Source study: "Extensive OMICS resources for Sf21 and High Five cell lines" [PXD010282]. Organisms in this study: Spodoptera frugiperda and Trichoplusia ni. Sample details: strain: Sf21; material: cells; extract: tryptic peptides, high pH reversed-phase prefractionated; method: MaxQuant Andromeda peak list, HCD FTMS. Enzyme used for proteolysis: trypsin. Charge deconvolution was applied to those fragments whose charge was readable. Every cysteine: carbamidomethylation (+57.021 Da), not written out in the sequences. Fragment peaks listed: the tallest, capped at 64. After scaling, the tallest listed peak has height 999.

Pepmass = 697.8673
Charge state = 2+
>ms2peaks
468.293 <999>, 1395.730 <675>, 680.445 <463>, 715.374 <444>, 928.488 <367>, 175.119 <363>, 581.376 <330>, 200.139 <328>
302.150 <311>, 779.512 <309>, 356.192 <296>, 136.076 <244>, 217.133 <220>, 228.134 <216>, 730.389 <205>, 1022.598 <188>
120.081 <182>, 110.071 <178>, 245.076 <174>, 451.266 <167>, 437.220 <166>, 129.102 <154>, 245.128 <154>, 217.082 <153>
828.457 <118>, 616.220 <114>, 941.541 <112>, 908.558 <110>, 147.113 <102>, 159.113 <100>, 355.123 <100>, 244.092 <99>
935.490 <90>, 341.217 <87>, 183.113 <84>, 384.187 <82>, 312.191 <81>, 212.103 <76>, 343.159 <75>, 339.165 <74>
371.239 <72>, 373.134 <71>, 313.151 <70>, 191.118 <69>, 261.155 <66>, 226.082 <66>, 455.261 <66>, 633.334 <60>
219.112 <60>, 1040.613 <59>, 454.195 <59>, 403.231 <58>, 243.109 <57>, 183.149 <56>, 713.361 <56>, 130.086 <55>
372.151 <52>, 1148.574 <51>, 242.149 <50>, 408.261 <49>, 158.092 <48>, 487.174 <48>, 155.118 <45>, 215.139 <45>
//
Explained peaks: 175.119 y1, 371.239 y3, 468.293 y4, 581.376 y5, 680.445 y6, 779.512 y7, 908.558 y8, 1022.598 y9, 245.076 b2, 373.134 b3, 487.174 b4, 616.220 b5, 158.092 y1-NH3, 451.266 y4-NH3, 355.123 b3-H2O, 217.082 a2, 343.159 int(NEV), 372.151 int(EQN)
Best match: DEQNEVVLPPVR 99%
Error: -0.1 ppm; Matched intensity: 38%; Bonds covered: 9 of 11; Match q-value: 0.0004; Protein: Ribosome biogenesis protein BRX1 homolog (SFRICE_001397, A0A2H1V4Z2); Residues whose order the peaks leave open: D1-E2, P10-V11